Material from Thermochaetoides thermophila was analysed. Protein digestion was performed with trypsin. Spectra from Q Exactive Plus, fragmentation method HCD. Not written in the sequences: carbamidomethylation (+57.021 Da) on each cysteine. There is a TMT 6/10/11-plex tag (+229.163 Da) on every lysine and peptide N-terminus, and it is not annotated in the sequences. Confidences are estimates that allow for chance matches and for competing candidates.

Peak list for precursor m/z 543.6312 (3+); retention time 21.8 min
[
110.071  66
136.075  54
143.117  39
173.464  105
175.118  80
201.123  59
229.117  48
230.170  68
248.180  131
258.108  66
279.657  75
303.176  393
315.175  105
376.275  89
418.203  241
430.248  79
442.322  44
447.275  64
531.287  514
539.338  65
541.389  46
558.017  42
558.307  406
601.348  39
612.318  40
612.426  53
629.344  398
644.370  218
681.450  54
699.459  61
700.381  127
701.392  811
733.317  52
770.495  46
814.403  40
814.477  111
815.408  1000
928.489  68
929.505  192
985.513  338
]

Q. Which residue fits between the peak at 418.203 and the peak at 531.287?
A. A difference of 113.084 is observed; it matches leucine or isoleucine (L/I), residue mass 113.084.

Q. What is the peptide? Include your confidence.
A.
* EAQAADLGIIDAGR, probability 99%

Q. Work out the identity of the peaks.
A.
175.118	y1
201.123	internal DL-28
229.117	internal DL
230.170	whole tag
258.108	internal AAD
303.176	y3
418.203	y4
430.248	b2
531.287	y5
558.307	b3
601.348	a4
612.318	b4-17
629.344	b4
644.370	y6
700.381	b5
701.392	y7
814.477	y8
815.408	b6
928.489	b7
929.505	y9
985.513	b8

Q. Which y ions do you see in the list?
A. y1, y3, y4, y5, y6, y7, y8 and y9.

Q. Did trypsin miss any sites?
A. There are none.

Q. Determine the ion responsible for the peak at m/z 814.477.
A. The peak at m/z 814.477 is the ion y8, which here means the last 8 residues (LGIIDAGR), charge 1+.